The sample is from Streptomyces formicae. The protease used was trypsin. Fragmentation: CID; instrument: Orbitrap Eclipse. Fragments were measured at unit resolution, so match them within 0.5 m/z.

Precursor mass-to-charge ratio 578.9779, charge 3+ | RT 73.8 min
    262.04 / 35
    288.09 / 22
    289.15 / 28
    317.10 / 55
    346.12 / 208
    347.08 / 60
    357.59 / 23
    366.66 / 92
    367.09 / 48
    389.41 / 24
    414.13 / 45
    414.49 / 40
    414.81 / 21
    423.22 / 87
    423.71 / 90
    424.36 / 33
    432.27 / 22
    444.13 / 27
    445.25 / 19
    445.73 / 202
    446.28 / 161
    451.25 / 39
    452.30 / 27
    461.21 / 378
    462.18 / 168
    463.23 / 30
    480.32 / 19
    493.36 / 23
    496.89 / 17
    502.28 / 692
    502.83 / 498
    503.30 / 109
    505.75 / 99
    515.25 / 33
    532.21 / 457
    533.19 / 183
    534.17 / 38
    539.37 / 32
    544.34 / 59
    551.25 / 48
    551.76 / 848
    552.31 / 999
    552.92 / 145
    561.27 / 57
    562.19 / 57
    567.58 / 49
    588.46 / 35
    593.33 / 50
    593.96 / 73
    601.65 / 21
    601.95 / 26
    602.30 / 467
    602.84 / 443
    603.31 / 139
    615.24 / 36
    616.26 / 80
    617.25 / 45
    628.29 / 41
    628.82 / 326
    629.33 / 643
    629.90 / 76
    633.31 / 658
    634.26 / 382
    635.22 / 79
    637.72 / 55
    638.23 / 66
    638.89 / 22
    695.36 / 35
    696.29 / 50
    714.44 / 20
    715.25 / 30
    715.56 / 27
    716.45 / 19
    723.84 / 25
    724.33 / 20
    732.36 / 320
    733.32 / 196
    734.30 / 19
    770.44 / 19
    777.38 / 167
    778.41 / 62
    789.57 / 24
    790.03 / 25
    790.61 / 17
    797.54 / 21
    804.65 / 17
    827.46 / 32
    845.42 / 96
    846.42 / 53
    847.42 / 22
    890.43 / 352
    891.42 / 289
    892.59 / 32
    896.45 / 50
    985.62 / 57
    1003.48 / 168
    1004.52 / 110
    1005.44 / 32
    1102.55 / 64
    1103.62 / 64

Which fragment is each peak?
289.15 y2, 346.12 y3, 461.21 y4, 532.21 y5, 633.31 y6, 317.10 y6^2, 732.36 y7, 366.66 y7^2, 845.42 y8, 423.71 y8^2, 777.38 b4, 890.43 b5, 445.73 b5^2, 1003.48 b6, 502.28 b6^2, 1102.55 b7, 552.31 b7^2, 602.30 b8^2, 695.36 b10^2, 444.13 y4-17, 616.26 y6-17, 628.82 b9-18^2, 533.19 y5 13C, 733.32 y7 13C, 778.41 b4 13C, 846.42 y8 13C, 1004.52 b6 13C

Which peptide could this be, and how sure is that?
(tmtpro)-IEDDILVTADGNR
ID confidence: 0.99
Other possibilities: none

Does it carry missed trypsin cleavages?
No, none.

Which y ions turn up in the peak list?
y2, y3, y4, y5, y6, y7 and y8.

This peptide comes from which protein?
Xaa-Pro aminopeptidase (KY5_3975, A0A291QC02), residues 453 to 465.

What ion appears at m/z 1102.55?
Ion: b7. m/z: 1102.55. Corresponds to the first 7 residues (IEDDILV), charge 1+.